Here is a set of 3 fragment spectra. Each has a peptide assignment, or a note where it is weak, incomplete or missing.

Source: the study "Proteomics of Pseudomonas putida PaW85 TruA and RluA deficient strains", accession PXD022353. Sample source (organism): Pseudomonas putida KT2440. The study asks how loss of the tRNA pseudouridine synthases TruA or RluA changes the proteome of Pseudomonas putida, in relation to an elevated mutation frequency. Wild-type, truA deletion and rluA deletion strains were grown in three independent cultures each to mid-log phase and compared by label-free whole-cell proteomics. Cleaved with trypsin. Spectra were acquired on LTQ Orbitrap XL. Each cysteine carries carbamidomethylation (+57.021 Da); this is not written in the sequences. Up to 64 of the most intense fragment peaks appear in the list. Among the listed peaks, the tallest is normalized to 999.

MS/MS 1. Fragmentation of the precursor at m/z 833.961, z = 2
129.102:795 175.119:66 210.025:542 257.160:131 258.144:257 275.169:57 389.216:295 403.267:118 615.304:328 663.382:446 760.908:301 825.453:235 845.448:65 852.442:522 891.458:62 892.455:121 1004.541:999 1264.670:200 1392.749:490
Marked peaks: 275.17: y2; 403.27: y3; 663.38: y5; 615.30: b5; 891.46: b7; 1004.54: b8; 1392.75: b11; 760.91: b12(2+); 129.10: y1-18; 257.16: y2-18; 258.14: y2-17; 825.45: precursor-17(2+); 389.22: internal PYK
Potential peptides:
  TRLEDLYLPYKQK (prob. 99%)

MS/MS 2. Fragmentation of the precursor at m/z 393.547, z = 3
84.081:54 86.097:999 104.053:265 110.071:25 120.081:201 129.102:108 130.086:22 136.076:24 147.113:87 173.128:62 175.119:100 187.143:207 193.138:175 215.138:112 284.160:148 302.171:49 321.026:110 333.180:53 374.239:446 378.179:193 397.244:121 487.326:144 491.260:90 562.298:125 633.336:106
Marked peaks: 147.11: y1; 378.18: y3; 491.26: y4; 562.30: y5; 633.34: y6; 215.14: b2; 302.17: b3; 129.10: y1-18; 130.09: y1-17; 284.16: b3-18; 397.24: b4-18; 187.14: a2; 84.08: K-17 immonium; 86.10: L/I immonium; 104.05: M immonium
Potential peptides:
  TISIMAALCAK (prob. 50%)
  TLSIMAALCAK (prob. 50%)

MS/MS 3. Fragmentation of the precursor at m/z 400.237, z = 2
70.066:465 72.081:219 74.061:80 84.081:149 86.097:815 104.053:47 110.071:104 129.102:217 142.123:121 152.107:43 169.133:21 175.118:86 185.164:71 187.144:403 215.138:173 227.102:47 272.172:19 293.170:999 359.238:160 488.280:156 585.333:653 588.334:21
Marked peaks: 175.12: y1; 359.24: y3; 488.28: y4; 585.33: y5; 293.17: y5(2+); 215.14: b2; 187.14: a2; 227.10: internal PE; 70.07: P immonium; 74.06: T immonium; 86.10: L/I immonium
Potential peptides:
  LTPELAR (prob. 90%)